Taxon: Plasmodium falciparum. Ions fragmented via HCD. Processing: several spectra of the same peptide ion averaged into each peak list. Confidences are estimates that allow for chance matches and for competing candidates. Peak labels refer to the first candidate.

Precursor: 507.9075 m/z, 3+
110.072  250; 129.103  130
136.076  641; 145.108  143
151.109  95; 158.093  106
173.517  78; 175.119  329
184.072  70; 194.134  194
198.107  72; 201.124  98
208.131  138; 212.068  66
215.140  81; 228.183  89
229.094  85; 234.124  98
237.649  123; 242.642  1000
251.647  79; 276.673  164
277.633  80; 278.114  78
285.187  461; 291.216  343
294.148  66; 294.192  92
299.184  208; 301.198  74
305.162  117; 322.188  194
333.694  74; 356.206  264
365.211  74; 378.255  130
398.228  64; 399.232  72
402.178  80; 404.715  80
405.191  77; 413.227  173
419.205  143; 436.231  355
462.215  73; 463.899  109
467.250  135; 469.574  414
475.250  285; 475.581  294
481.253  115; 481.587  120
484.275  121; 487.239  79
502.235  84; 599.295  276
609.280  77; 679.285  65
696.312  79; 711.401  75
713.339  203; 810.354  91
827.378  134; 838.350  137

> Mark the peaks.
175.12: y_1 | 322.19: y_2 | 436.23: y_3 | 599.30: y_4 | 713.34: y_5 | 827.38: y_6 | 151.11: b_1++ | 208.13: b_2++ | 405.19: b_5++ | 462.22: b_6++ | 158.09: y_1-NH3 | 305.16: y_2-NH3 | 419.21: y_3-NH3 | 696.31: y_5-NH3 | 810.35: y_6-NH3 | 398.23: b_2-NH3 | 484.28: b_3-H3PO4 | 242.64: b_3-H3PO4++ | 299.18: b_4-H3PO4++ | 711.40: b_5-H3PO4 | 356.21: b_5-H3PO4++ | 413.23: b_6-H3PO4++ | 475.25: p-H3PO4+++ | 502.24: p-NH3+++ | 229.09: internal NN | 278.11: internal NY | 136.08: imm Y | 145.11: intact tag | 475.58: p-H3PO4+++ M+1

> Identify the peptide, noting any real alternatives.
(+144.10)-RNS(+79.97)LNNYNFR, near certain

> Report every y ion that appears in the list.
y1, y2, y3, y4, y5 and y6.

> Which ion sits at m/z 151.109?
The m/z 151.109 peak is b_1++, meaning the first residue (R), charge 2+.

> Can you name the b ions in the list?
b1, b2, b5 and b6.